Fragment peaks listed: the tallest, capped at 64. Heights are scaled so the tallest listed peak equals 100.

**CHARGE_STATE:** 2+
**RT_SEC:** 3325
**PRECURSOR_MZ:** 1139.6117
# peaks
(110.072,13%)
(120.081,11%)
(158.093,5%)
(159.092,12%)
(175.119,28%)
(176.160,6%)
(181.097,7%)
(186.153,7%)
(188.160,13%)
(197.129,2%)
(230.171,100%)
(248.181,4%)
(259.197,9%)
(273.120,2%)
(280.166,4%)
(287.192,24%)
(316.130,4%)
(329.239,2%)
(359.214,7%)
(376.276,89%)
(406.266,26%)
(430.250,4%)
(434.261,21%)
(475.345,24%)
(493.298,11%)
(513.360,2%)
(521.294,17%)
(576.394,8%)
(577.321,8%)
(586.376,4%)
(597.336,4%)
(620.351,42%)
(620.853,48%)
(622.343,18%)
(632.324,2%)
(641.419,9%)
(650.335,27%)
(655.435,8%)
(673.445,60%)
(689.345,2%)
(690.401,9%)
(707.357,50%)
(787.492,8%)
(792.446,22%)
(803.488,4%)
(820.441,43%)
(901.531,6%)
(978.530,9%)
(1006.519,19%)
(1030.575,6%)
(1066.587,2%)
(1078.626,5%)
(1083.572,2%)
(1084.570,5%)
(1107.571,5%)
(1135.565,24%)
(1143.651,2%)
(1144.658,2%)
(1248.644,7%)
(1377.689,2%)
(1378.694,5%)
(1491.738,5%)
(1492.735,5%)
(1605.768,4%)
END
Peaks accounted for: 376.276 -> y1; 475.345 -> y2; 576.394 -> y3; 673.445 -> y4; 787.492 -> y5; 901.531 -> y6; 1030.575 -> y7; 1143.651 -> y8; 287.192 -> b1; 434.261 -> b2; 521.294 -> b3; 650.335 -> b4; 707.357 -> b5; 820.441 -> b6; 1006.519 -> b7; 1135.565 -> b8; 1248.644 -> b9; 1377.689 -> b10; 1491.738 -> b11; 1605.768 -> b12; 655.435 -> y4-H2O; 632.324 -> b4-H2O; 689.345 -> b5-H2O; 259.197 -> a1; 406.266 -> a2; 493.298 -> a3; 622.343 -> a4; 792.446 -> a6; 978.530 -> a7; 1107.571 -> a8; 316.130 -> int WE; 120.081 -> Imm-F; 159.092 -> Imm-W; 230.171 -> intact tag; 1144.658 -> y8 isotope; 1492.735 -> b11 isotope
Match: [TMT6plex]-GFSEGLWEIENNPTVK[TMT6plex], 0.99
Theoretical neutral mass: 2277.2047 Da
Matched intensity: 73%
Bond coverage: 15 of 15
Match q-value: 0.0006
Species: Mus musculus
Precursor neutral mass: 2277.209 Da
Residues whose order the peaks leave open: none

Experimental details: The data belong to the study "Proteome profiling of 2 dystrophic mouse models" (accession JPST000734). The sample material stems from Mus musculus. Sample details: strain: C57BL/6 background; material: tibialis anterior muscle; health: mixed: healthy and Duchenne muscular dystrophy models; time: 16 weeks of age; multiplexed genotypes: wild type, mdx, mdx52 (3 mice each); fraction: IEF fraction 37. The digesting enzyme was trypsin. Fragmentation was carried out by HCD, with Q Exactive as the instrument.